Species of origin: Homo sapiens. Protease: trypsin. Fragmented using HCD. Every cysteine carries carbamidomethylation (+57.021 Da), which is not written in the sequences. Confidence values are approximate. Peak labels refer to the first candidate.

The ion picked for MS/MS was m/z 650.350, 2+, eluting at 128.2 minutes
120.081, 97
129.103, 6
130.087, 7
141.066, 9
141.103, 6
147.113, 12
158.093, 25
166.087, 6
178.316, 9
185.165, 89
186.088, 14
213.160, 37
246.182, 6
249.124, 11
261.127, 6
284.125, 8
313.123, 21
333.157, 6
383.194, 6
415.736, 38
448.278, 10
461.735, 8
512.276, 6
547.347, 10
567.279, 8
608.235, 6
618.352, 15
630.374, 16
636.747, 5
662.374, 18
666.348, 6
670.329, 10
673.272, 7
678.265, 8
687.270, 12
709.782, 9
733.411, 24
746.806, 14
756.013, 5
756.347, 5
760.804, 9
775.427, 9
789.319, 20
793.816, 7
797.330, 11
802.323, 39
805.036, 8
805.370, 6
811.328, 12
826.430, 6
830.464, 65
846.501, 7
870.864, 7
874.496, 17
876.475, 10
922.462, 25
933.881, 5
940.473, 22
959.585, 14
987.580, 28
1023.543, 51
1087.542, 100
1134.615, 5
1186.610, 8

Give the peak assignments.
y1 +F (166.09), y2 +M(ox) (313.12), y5 +PFL (670.33), y6 +R (826.43), y7 +N (940.47), y8 +F (1087.54), y9 +V (1186.61), b2 +LV (213.16), b5 +FNR (630.37), b7 +PF (874.50), b8 +L (987.58), b9 +M(ox) (1134.62), y2-CH4SO (249.12), y7-CH4SO (876.48), y8-CH4SO (1023.54), a2 (185.17), a7 (846.50), a8 (959.59), precursor-CH4SO^2+ (618.35), internal LM(ox) (261.13), Imm-F (120.08)

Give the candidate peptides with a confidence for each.
LVFNRPFLM(ox)F
Reliability: 0.99

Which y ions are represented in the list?
y1, y2, y5, y6, y7, y8 and y9.

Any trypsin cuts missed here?
None were missed.

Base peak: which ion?
At m/z 1087.542 the ion is y8, which denotes the last 8 residues (FNRPFLMF), charge 1+.

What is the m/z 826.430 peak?
At m/z 826.430 the ion is y6, which denotes the last 6 residues (RPFLMF), charge 1+.